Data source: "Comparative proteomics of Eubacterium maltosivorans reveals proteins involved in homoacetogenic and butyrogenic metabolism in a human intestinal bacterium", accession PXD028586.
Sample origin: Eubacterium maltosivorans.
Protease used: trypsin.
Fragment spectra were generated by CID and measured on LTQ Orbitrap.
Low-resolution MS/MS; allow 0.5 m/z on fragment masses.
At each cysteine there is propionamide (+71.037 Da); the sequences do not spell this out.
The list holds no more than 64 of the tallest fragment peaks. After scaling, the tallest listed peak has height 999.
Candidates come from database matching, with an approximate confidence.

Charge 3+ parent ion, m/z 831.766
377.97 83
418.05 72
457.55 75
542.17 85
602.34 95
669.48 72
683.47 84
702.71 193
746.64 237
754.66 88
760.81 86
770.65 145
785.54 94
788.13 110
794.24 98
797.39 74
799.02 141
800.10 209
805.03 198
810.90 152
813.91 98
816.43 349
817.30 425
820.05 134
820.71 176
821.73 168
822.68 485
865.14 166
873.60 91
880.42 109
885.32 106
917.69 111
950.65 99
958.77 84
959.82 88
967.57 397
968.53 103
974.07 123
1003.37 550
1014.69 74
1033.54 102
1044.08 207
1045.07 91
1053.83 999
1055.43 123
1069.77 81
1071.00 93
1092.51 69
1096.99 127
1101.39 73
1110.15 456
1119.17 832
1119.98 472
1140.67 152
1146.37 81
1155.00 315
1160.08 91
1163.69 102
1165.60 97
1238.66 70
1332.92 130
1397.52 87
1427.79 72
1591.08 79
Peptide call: NAAMTATSIDDKLKSENALTGTLK 0.90
Mods: none | Elemental formula: C104H181N29O39S | Theoretical neutral mass: 2492.2792 Da | Explained intensity: 41% | Cleavages seen: 8 of 23 | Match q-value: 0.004 | Protein match: LemA family protein (CPZ25_016500, A0A4P9CB78) | Taxon: Eubacterium maltosivorans | Neutral mass: 2492.276 Da | Residues the ladder does not order: N1-A2, T7-S8, I9-K14, S15-T20, G21-K24
Fragment annotation: 418.05 = y4 | 1033.54 = y10 | 873.60 = y16++ | 967.57 = y18++ +TS | 1003.37 = y19++ +A | 669.48 = y19+++ | 1053.83 = y20++ +T | 1119.17 = y21++ +M | 746.64 = y21+++ | 1155.00 = y22++ +A | 1110.15 = y21-H2O++ | 542.17 = b6-H2O | 817.30 = y8 or y15++